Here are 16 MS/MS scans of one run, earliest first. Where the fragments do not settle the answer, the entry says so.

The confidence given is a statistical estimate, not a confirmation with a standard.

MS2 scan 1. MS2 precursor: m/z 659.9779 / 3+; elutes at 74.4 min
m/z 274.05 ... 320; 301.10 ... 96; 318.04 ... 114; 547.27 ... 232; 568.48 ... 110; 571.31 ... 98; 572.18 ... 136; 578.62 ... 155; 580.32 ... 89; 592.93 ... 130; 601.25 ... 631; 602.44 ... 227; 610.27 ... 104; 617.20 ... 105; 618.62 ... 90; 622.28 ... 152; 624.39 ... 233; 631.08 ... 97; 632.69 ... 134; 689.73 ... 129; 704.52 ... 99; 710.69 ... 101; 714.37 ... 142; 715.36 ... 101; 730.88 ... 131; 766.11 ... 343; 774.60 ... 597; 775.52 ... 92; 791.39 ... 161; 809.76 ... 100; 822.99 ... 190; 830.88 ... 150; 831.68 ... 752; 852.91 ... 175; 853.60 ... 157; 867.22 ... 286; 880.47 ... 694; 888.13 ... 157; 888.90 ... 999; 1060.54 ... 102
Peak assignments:
* 274.05 = y2
* 301.10 = y5++ or b3-NH3
* 318.04 = b3
* 572.18 = y9++
* 592.93 = y14+++
* 601.25 = y5
* 602.44 = y5 13C
* 632.69 = b10++
* 689.73 = b11++
* 714.37 = y6
* 730.88 = y11++
* 774.60 = y12++
* 830.88 = y13++
* 852.91 = b14++
* 888.90 = y14++
Peptide matches:
* AMDLSM[Oxidation]K[Carbamyl]HQYLPDDVR (0.80)
* other (0.20)

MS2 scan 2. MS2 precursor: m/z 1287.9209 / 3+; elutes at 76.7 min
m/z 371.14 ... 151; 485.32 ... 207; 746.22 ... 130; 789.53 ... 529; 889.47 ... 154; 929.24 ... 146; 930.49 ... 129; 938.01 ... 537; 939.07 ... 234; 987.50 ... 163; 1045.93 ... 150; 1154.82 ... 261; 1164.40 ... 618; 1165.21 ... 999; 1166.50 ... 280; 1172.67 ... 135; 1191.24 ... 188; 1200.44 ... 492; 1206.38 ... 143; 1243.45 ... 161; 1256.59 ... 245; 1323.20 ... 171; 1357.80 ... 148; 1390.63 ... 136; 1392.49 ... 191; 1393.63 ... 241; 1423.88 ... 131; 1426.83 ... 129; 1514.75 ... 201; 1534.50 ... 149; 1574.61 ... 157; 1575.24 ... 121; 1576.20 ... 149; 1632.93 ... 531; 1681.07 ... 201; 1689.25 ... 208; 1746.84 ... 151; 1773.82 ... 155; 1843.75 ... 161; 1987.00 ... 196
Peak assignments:
* 371.14 = b3
* 485.32 = y5
* 746.22 = y14++
* 938.01 = y18++
* 1045.93 = y20++
* 1164.40 = y34+++
* 1165.21 = y23++
* 1200.44 = y24++
* 1393.63 = y28++ or b27-H2O++
* 1514.75 = b14-H2O
* 1575.24 = y31++
* 1632.93 = y32++
* 1843.75 = b36++
Peptide matches:
* IQEIIDSM[Oxidation]EAADEAPAADVPAESSSMQ[Deamidated]EDRGDAPAAR at M+1 (0.60)
* IQEIIDSM[Oxidation]EAADEAPAADVPAESSSMQEDRGDAPAAR at M+2 (0.30)

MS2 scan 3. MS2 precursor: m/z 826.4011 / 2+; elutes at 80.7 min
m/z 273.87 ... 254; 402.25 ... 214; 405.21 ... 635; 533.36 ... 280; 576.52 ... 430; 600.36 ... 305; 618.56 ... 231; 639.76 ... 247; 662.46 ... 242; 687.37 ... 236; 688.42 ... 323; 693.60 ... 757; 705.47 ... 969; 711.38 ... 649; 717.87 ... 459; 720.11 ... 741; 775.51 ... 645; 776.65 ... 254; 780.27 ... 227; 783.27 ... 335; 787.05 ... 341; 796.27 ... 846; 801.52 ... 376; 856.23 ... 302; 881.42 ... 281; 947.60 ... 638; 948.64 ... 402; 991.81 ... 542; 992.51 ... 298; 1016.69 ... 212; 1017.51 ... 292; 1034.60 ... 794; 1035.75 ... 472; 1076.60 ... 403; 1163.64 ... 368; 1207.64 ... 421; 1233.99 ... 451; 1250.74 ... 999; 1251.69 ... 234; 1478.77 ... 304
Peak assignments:
* 402.25 = b5
* 405.21 = y3
* 576.52 = y4
* 600.36 = b7-H2O
* 618.56 = b7
* 687.37 = b8-H2O
* 705.47 = y5
* 783.27 = y14++
* 801.52 = y6-NH3
* 947.60 = y7
* 948.64 = y7 13C
* 1016.69 = y8-H2O
* 1017.51 = y8-NH3
* 1034.60 = y8
* 1035.75 = y8 13C
* 1076.60 = b11
* 1163.64 = y9
* 1250.74 = y10
* 1251.69 = y10 13C
Peptide matches:
* SSGGLSESEIEK[Carbamyl]MVR (0.90)

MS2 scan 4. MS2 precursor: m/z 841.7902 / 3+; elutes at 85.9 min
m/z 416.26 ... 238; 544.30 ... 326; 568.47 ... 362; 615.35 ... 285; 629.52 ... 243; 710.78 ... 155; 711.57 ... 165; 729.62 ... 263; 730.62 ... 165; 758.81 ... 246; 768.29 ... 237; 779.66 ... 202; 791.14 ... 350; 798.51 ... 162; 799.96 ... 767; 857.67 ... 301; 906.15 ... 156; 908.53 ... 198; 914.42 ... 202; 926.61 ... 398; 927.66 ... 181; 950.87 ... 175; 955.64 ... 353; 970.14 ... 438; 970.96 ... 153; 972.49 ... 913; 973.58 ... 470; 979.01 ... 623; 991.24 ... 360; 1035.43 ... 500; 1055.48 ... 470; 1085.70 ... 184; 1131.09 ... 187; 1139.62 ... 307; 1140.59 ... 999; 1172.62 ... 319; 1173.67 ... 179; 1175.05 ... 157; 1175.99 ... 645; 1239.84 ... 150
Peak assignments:
* 416.26 = y4
* 544.30 = y5
* 568.47 = b5
* 615.35 = y6
* 729.62 = y7
* 857.67 = y8
* 908.53 = b9-H2O
* 914.42 = y17++
* 926.61 = b9
* 927.66 = b9 13C
* 972.49 = y9
* 973.58 = y9 13C
* 1035.43 = y20++
* 1085.70 = y10
* 1131.09 = b22-NH3++ or b22-H2O++
* 1139.62 = b22++
* 1172.62 = y11
* 1173.67 = y11 13C
* 1175.05 = b23++
Peptide matches:
* AVLK[Carbamyl]IGATEPSQLSIDQNAQGLAR (0.40)
* [Carbamyl]-AVLKIGATEPSQLSIDQNAQGLAR (0.40)
* other (0.20)

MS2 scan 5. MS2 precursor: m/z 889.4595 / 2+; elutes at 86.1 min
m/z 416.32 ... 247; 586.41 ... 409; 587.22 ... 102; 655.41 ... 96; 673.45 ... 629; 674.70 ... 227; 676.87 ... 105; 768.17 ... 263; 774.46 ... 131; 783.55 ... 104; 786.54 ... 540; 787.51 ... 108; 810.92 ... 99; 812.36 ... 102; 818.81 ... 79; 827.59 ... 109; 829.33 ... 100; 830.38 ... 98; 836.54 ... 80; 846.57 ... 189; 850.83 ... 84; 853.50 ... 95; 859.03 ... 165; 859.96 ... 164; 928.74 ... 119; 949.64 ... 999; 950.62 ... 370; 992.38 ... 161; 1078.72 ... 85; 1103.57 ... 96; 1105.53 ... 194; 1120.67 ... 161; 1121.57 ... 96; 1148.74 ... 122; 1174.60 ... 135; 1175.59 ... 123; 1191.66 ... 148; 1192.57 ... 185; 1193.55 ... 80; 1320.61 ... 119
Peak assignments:
* 416.32 = y4
* 586.41 = y6
* 587.22 = b6
* 655.41 = y7-H2O
* 673.45 = y7
* 786.54 = y8
* 787.51 = y8 13C
* 812.36 = b8-NH3
* 829.33 = b8
* 949.64 = y9
* 950.62 = y9 13C
* 992.38 = b9
* 1105.53 = b10
* 1120.67 = y10
* 1121.57 = y10 13C
* 1174.60 = b11-H2O
* 1191.66 = y11
* 1192.57 = b11
* 1193.55 = b11 13C
* 1320.61 = y12
Peptide matches:
* AEGEAEAK[Carbamyl]YLSGLGIAR (0.90)

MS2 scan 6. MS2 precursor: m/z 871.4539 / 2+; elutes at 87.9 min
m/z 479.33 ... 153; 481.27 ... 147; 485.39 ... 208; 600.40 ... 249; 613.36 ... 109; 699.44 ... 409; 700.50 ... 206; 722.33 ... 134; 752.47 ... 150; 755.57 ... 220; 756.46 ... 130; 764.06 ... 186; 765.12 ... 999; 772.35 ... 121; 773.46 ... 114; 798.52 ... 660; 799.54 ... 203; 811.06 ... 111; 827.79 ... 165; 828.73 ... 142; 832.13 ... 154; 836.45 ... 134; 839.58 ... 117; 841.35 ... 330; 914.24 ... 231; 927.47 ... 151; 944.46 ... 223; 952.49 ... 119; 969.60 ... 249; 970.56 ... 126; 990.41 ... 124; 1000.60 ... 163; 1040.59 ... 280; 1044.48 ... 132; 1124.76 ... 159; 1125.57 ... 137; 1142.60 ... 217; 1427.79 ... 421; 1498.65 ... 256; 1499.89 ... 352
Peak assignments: none
Peptide matches: unidentified

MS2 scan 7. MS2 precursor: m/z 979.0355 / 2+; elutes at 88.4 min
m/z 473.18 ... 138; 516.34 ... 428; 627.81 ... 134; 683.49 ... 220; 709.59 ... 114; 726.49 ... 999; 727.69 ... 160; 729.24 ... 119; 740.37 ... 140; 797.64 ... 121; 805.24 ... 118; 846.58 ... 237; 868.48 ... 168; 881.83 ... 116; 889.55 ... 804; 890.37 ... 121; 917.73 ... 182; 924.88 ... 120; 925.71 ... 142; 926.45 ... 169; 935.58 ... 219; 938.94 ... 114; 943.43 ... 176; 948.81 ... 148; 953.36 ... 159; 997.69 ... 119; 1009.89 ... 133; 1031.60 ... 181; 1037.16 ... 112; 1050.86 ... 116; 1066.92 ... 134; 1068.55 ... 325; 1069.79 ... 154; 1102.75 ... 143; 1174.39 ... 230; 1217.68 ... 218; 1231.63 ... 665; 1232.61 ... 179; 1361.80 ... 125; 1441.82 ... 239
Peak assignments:
* 516.34 = y4
* 726.49 = y6
* 727.69 = y6 13C
* 740.37 = b7
* 889.55 = y7
* 890.37 = y7 13C
* 926.45 = b9
* 997.69 = b10
* 1031.60 = y9
* 1068.55 = b11
* 1102.75 = y10
* 1217.68 = y11
* 1231.63 = b12
* 1232.61 = b12 13C
* 1441.82 = b14
Peptide matches:
* VIELGEVDAAAYPLPK[Carbamyl]TK (0.35)
* other (0.65)

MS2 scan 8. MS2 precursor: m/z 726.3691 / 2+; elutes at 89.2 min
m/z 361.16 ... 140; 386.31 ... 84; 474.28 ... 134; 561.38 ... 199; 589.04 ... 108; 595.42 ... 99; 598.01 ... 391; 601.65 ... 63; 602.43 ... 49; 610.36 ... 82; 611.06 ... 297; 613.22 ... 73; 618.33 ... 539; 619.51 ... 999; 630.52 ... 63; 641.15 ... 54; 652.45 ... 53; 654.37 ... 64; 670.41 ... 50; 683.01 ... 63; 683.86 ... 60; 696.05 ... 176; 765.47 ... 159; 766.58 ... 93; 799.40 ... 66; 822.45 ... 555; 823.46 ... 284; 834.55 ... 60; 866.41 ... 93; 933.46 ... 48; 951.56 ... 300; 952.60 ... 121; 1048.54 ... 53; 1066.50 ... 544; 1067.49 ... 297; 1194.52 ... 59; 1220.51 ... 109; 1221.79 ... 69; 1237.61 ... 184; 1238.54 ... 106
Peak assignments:
* 361.16 = y2
* 386.31 = b3
* 474.28 = y3
* 561.38 = y4
* 610.36 = y10-H2O++
* 613.22 = b5-NH3
* 618.33 = y5
* 619.51 = y10++
* 670.41 = b6-NH3
* 765.47 = y6
* 766.58 = y6 13C
* 822.45 = y7
* 823.46 = y7 13C
* 834.55 = b7
* 933.46 = y8-H2O
* 951.56 = y8
* 952.60 = y8 13C
* 1048.54 = y9-H2O
* 1066.50 = y9
* 1067.49 = y9 13C
* 1220.51 = y10-NH3
* 1237.61 = y10
* 1238.54 = y10 13C
Peptide matches:
* TIK[Carbamyl]DEGFGSLWR (0.80)
* [Carbamyl]-TIKDEGFGSLWR (0.05)

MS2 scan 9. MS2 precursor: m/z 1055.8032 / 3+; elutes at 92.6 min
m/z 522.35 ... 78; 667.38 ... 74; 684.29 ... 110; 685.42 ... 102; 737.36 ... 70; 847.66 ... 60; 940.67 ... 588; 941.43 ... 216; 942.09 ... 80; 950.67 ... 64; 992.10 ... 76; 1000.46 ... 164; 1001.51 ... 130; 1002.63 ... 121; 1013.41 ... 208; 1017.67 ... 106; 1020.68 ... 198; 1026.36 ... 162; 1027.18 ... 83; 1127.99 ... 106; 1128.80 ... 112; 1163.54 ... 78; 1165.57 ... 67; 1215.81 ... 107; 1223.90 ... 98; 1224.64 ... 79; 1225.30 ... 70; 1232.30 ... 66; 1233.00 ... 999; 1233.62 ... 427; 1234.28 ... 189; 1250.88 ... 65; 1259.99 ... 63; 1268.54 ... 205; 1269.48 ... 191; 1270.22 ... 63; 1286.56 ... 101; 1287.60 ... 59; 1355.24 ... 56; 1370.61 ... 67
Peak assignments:
* 684.29 = b8-H2O
* 940.67 = y16++
* 1000.46 = y8
* 1001.51 = y8 13C
* 1163.54 = y9
* 1215.81 = b24++
* 1233.00 = y22++
* 1268.54 = b14-H2O or y23++
* 1286.56 = b14
* 1287.60 = b14 13C
Peptide matches:
* SGGDNSLAPLDTGTPN[Deamidated]GFDNAYYTNLM[Oxidation]SQK (0.75)
* SGGDNSLAPLDTGTPNGFDN[Deamidated]AYYTNLM[Oxidation]SQK (0.10)
* other (0.15)

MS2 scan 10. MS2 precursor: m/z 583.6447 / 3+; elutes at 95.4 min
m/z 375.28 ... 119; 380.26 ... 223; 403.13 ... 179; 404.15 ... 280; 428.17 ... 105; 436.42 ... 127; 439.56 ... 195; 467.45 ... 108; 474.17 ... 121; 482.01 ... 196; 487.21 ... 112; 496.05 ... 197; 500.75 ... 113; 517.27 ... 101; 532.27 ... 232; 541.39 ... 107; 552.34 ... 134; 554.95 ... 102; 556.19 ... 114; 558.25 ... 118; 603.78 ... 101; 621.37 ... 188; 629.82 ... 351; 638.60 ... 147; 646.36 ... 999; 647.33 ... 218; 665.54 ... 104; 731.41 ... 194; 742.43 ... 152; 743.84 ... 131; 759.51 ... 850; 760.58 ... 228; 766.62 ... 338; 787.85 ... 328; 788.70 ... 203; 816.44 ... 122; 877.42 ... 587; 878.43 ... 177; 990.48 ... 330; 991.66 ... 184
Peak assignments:
* 380.26 = y7++
* 403.13 = b4
* 404.15 = y4
* 439.56 = b8++
* 474.17 = b5
* 496.05 = b9++
* 500.75 = y9++
* 552.34 = b10++
* 554.95 = y15+++
* 558.25 = y5-NH3
* 621.37 = b6
* 638.60 = y11++
* 646.36 = y6
* 647.33 = y6 13C
* 731.41 = y13++ or b7-H2O
* 742.43 = y7-NH3
* 759.51 = y7
* 760.58 = y7 13C
* 766.62 = b14++
* 787.85 = y14++
* 877.42 = b8
* 878.43 = b8 13C
* 990.48 = b9
* 991.66 = b9 13C
Peptide matches:
* SSLDAFQQILAK[Carbamyl]EGAK (0.90)

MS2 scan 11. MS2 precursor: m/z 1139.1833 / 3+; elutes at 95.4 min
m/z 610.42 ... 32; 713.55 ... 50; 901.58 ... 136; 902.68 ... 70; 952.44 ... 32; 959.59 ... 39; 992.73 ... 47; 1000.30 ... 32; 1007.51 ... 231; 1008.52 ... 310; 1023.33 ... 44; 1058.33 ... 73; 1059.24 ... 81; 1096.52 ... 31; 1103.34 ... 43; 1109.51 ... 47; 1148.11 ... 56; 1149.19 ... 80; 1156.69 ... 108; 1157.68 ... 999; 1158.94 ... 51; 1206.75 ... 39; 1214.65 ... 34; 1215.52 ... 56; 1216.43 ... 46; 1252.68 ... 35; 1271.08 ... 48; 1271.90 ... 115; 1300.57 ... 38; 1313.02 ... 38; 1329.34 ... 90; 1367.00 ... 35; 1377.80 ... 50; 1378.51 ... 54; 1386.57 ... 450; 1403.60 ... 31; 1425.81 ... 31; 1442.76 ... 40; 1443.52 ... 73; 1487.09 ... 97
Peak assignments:
* 1157.68 = y19++
* 1252.68 = y10-H2O
* 1271.90 = y21++
* 1300.57 = b13
* 1329.34 = y22++
* 1386.57 = y23++
* 1442.76 = y24++
Peptide matches:
* NGDGTSLNDLDPTTPDNFDRN[Deamidated]YFTNLEVNR (0.20)
* NGDGTSLNDLDPTTPDN[Deamidated]FDRNYFTNLEVNR (0.20)
* NGDGTSLNDLDPTTPDNFDRNYFTN[Deamidated]LEVNR (0.15)
* NGDGTSLNDLDPTTPDNFDRNYFTNLEVN[Deamidated]R (0.10)
* other (0.35)

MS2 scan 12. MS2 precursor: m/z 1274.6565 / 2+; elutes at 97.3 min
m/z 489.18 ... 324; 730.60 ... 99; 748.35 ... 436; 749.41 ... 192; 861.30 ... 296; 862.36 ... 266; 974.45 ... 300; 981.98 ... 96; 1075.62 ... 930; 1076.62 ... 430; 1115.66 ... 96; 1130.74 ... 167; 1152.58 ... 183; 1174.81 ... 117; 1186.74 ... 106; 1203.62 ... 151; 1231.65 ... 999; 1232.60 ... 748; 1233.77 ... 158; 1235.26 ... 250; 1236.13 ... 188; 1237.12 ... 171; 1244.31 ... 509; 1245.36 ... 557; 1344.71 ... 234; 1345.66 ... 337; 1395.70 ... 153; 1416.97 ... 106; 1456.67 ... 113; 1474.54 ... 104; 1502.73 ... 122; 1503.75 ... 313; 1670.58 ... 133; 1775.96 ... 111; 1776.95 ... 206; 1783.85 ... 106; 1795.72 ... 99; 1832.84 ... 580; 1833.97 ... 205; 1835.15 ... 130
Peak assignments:
* 489.18 = y5
* 748.35 = y8
* 749.41 = y8 13C
* 861.30 = y9
* 974.45 = y10
* 1075.62 = y11
* 1076.62 = y11 13C
* 1130.74 = y23++
* 1231.65 = y13
* 1232.60 = y13 13C
* 1344.71 = y14
* 1456.67 = b15-NH3
* 1502.73 = y16
* 1775.96 = y19
* 1783.85 = b18-NH3
* 1832.84 = y20
* 1833.97 = y20 13C
Peptide matches:
* [Carbamyl]-TGSIWKGGTDSAIGVTLLGSDGTGVR (0.30)
* other (0.70)

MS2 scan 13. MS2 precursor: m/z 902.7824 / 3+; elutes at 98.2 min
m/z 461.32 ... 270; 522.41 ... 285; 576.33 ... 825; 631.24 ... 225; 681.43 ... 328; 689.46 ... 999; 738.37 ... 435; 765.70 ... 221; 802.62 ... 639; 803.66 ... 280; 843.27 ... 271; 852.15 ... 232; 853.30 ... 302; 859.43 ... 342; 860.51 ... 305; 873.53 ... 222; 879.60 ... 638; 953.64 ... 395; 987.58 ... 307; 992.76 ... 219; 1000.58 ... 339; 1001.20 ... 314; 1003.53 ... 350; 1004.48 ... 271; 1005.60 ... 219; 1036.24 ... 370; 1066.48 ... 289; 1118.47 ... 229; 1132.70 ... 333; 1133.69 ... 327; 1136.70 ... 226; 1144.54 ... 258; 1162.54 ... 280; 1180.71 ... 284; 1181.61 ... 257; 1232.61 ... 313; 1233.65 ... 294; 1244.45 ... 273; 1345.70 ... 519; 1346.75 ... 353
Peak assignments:
* 461.32 = y4
* 576.33 = y5
* 681.43 = y12++
* 689.46 = y6
* 738.37 = y13++
* 802.62 = y7
* 803.66 = y7 13C
* 859.43 = b8-H2O
* 1001.20 = y18++
* 1003.53 = y9
* 1004.48 = y9 13C
* 1066.48 = b20++
* 1118.47 = y20++
* 1132.70 = y10
* 1144.54 = b11-NH3
* 1180.71 = b22++
* 1232.61 = b12
* 1233.65 = b12 13C
* 1345.70 = b13
* 1346.75 = b13 13C
Peptide matches:
* DAGLDFSK[Carbamyl]QGVAITQENSLLDNTAR (0.90)

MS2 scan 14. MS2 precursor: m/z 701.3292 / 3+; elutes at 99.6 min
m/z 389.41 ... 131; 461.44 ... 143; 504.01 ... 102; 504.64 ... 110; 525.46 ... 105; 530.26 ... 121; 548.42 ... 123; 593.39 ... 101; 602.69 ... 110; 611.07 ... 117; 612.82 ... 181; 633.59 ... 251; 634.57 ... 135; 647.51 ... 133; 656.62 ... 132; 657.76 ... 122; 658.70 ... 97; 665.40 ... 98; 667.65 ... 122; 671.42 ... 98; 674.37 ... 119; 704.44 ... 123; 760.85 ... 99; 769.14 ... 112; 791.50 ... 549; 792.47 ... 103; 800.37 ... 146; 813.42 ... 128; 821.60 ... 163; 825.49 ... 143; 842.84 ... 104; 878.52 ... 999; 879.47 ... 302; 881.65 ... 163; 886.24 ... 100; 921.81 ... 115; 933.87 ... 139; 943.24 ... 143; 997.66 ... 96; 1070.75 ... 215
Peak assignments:
* 389.41 = y3
* 461.44 = b4
* 525.46 = y9++
* 548.42 = b5
* 633.59 = y5
* 634.57 = y5 13C
* 647.51 = b11-H2O++
* 656.62 = b11++
* 704.44 = y6 or y12++
* 791.50 = y7
* 792.47 = y7 13C
* 821.60 = y14++
* 878.52 = y8
* 879.47 = y8 13C
* 881.65 = b7
* 886.24 = y15++
Peptide matches:
* FALESFWDGK[Carbamyl]SSAEDLEK (0.90)

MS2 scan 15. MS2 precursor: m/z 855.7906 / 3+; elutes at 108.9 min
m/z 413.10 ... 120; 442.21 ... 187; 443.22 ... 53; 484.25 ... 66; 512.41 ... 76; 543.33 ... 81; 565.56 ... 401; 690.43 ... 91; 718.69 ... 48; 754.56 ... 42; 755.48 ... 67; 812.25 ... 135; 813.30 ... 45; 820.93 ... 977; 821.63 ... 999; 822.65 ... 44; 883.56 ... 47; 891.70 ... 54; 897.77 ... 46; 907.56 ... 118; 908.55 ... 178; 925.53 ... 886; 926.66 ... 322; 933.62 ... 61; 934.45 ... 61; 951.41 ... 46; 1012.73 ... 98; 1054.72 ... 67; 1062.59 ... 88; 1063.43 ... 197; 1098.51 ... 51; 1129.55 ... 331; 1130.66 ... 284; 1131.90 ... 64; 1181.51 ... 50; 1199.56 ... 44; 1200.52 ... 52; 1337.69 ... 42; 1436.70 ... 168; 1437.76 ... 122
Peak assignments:
* 442.21 = y4
* 443.22 = y4 13C
* 543.33 = y5
* 565.56 = y10++
* 690.43 = y6
* 755.48 = b6
* 812.25 = b7 or y15-H2O++
* 820.93 = y15++
* 907.56 = b8-H2O
* 908.55 = b8-NH3
* 925.53 = b8
* 926.66 = b8 13C
* 933.62 = y8
* 1062.59 = b19++
* 1129.55 = y10
* 1130.66 = y10 13C
* 1337.69 = b12
* 1436.70 = b13
* 1437.76 = b13 13C
Peptide matches:
* K[Carbamyl]LLDELGIPAEDVPVDQFTPLGR (0.35)
* other (0.65)

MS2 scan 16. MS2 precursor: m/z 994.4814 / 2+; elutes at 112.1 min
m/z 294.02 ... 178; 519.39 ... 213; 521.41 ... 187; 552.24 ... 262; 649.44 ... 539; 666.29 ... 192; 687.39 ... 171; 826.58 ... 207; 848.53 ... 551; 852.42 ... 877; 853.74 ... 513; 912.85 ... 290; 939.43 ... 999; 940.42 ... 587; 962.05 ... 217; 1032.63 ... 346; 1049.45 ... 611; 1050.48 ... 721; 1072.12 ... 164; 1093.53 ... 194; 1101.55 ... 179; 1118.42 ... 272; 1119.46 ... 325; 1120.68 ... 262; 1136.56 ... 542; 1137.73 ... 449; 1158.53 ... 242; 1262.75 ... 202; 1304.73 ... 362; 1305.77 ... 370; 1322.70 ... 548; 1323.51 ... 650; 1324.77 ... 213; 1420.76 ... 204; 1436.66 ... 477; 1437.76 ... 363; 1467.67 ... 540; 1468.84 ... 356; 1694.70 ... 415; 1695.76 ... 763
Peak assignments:
* 294.02 = y2
* 521.41 = y4
* 552.24 = b5
* 666.29 = b6
* 852.42 = y7
* 939.43 = y8
* 940.42 = y8 13C
* 1049.45 = b9
* 1093.53 = y9-NH3
* 1118.42 = b10-H2O
* 1119.46 = b10-NH3
* 1136.56 = b10
* 1137.73 = b10 13C
* 1304.73 = b12
* 1305.77 = b12 13C
* 1322.70 = y11
* 1436.66 = y12
* 1437.76 = y12 13C
* 1467.67 = b13
* 1468.84 = b13 13C
* 1694.70 = b15
Peptide matches:
* SFGLFNPDK[Carbamyl]SPAYNIQF (0.90)

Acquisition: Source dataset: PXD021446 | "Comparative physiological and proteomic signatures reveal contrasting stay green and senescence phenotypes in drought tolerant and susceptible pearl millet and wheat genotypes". The study covers Triticum aestivum and [Pennisetum] glaucum subsp. monodii. Comparative physiological and proteomic study of drought stress responses in drought-tolerant and susceptible genotypes of pearl millet (843-22B, ICTP8203) and wheat (White Fife, TRI 5630). Roots, leaves and seeds were collected from well-watered control and drought-stressed plants with four biological replicates per condition to define stay-green and senescence proteome signatures. The sample: extract: total protein, SDS-PAGE pre-fractionated, in-gel tryptic digest. The peptides come from proteins digested with trypsin. Recorded with CID fragmentation (instrument: LTQ Orbitrap Elite). Fragment masses are of low resolution, good to about 0.5 m/z.